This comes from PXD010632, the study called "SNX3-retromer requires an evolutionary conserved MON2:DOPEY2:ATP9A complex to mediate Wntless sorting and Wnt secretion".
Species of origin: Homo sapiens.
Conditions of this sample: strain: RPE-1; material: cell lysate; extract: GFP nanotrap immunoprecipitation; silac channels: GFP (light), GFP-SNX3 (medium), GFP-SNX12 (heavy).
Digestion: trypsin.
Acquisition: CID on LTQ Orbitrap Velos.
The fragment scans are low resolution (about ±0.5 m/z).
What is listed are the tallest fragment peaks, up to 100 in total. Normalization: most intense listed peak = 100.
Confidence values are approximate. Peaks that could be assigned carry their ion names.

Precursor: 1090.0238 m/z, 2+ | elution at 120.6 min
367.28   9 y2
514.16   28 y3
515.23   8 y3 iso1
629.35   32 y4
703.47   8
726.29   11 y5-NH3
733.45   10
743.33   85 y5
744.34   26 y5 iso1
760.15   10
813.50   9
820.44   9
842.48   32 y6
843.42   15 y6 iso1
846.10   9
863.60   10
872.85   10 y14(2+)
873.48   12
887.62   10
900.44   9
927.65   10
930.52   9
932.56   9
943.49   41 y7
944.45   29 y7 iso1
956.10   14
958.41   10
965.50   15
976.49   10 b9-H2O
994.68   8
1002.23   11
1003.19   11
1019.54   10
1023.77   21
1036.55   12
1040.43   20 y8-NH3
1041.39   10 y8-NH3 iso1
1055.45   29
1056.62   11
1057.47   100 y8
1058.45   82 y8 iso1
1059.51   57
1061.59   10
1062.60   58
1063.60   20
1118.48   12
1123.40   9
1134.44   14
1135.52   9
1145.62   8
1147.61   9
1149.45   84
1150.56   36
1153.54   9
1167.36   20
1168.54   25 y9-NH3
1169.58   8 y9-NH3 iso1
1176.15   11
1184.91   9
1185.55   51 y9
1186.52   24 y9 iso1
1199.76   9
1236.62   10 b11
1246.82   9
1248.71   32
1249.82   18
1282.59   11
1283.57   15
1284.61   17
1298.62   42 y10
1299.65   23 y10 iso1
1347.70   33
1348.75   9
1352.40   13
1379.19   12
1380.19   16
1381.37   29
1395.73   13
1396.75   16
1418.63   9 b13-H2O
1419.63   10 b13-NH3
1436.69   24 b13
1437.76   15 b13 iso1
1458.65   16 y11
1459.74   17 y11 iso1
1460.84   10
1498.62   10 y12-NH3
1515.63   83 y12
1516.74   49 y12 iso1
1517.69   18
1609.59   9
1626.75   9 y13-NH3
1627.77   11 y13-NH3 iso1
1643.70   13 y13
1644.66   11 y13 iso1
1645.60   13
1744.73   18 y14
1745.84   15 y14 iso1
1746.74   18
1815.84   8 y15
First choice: SYIATQGC[+57.0215]LQNTVNDFWR[+6.0201]
ID confidence: confident
Modifications: carbamidomethylation on C8 and a heavy SILAC label on R18
Molecular formula: C89[13C]6H141N27O30S
Calculated monoisotopic mass: 2178.0260 Da
Precursor mass error: +3.2 ppm
Backbone bonds with an ion: 14 of 17
Protein's organism: Homo sapiens
Order not fixed by the main ion series: S1-I3, W17-R18